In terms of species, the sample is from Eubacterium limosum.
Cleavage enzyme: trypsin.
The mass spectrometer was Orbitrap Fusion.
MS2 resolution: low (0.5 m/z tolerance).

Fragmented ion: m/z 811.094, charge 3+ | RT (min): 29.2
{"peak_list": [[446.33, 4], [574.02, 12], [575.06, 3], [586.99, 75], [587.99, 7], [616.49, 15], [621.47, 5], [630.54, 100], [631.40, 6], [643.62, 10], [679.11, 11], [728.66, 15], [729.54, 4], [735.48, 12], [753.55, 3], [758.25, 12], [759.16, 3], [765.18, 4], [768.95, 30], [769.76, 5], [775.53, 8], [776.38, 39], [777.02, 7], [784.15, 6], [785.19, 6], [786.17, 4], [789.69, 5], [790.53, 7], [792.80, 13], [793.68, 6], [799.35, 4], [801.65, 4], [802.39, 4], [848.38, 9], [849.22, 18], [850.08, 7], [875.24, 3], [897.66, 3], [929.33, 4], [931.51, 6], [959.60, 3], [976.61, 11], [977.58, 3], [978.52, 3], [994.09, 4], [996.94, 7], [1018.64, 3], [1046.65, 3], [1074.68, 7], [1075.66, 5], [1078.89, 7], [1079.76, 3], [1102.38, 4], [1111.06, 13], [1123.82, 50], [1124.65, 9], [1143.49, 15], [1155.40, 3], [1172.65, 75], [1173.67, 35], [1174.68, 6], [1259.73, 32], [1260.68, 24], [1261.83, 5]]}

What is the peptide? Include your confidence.
GKPISLHYSYIPVQLC(cam)EGIEK
How sure: 99%

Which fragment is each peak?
[(630.54, "b(11)++"), (1172.65, "y(10)"), (586.99, "y(10)++"), (1123.82, "y(19)++"), (1173.67, "y(10) M+1"), (1259.73, "b(11)"), (1260.68, "b(11) M+1"), (849.22, "b(15)++"), (728.66, "b(13)++"), (1143.49, "b(20)++"), (792.80, "b(14)++"), (735.48, "y(6)"), (574.02, "b(10)++"), (679.11, "b(12)++"), (976.61, "y(8)"), (643.62, "y(11)++"), (848.38, "y(7)"), (446.33, "y(4)"), (977.58, "y(8) M+1"), (1018.64, "y(17)++")]

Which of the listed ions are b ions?
b10, b11, b12, b13, b14, b15 and b20.

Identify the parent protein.
Transcriptional regulator (B2M23_07000, A0AAC9QTA3), residues 140 to 160 (shared; other genes: 1).

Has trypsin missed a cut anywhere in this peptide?
Count: 0.